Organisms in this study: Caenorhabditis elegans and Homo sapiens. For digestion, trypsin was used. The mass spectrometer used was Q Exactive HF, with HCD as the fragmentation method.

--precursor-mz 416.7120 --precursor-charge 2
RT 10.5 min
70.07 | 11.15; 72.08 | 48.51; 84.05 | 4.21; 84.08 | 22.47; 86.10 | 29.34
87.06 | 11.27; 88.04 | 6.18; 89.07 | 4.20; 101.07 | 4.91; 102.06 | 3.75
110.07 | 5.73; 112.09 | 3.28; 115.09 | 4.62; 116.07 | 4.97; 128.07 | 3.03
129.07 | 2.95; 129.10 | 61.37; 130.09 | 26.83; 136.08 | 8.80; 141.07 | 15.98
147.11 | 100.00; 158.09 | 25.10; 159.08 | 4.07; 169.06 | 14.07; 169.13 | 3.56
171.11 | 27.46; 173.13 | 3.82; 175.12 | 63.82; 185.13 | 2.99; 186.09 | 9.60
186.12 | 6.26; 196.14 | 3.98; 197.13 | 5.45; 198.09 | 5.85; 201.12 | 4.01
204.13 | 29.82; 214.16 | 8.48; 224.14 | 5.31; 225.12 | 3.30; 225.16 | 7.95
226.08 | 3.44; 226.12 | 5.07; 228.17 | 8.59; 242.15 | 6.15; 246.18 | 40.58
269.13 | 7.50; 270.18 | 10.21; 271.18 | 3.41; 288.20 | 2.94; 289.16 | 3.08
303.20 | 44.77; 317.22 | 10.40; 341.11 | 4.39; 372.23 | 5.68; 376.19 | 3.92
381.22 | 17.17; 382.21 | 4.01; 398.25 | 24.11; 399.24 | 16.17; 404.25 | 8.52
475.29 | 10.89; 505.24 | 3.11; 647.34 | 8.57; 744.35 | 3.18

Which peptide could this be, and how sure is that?
ANGDASLGK (very strong)

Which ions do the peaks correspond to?
84.08,immonium K-NH3
86.10,immonium L/I
87.06,immonium N
88.04,immonium D
129.10,y1-H2O
130.09,y1-NH3
147.11,y1
158.09,a2
169.06,b2-NH3
186.09,b2
186.12,y2-H2O
204.13,y2
226.08,b3-NH3
317.22,y3
341.11,b4-NH3
404.25,y4
475.29,y5
647.34,y7
744.35,y8-NH3

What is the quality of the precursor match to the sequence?
m/z (calc) = 416.7116; error = +1.0 ppm.

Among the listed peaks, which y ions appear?
y1, y2, y3, y4, y5 and y7.